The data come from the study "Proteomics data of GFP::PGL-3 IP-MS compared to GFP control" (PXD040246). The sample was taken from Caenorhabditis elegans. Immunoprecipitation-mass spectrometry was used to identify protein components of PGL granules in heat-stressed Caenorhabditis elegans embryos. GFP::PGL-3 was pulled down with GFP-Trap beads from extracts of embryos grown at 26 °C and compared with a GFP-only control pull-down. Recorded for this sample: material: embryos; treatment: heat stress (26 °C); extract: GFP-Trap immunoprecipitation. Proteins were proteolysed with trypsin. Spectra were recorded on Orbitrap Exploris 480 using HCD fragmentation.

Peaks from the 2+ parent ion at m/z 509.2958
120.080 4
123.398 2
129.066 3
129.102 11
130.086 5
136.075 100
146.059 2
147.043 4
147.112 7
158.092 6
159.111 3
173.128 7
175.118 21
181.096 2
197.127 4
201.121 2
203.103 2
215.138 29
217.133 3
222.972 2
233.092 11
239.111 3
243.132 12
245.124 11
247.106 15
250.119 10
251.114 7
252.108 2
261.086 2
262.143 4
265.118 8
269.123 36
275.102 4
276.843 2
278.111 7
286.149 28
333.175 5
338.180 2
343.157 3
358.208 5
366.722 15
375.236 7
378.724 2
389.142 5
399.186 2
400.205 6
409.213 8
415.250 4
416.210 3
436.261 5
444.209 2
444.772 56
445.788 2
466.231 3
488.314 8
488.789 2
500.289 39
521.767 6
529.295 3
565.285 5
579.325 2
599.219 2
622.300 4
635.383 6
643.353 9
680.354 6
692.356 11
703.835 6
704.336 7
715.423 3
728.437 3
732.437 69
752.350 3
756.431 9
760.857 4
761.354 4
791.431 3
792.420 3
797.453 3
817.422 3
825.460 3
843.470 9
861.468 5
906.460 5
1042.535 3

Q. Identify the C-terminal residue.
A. R (arginine).

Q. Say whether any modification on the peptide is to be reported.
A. None.

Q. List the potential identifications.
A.
1. ERPFLLSR (firm)

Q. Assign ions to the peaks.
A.
mz,ion
175.118,y1
375.236,y3
488.314,y4
635.383,y5
732.437,y6
366.722,y6^2
444.772,y7^2
286.149,b2
643.353,b5
756.431,b6
378.724,b6^2
843.470,b7
158.092,y1-NH3
245.124,y2-NH3
358.208,y3-NH3
436.261,y7-NH3^2
269.123,b2-NH3
825.460,b7-H2O
728.437,a6
500.289,precursor-H2O^2
173.128,internal LS-CO
201.121,internal LS
120.080,immonium F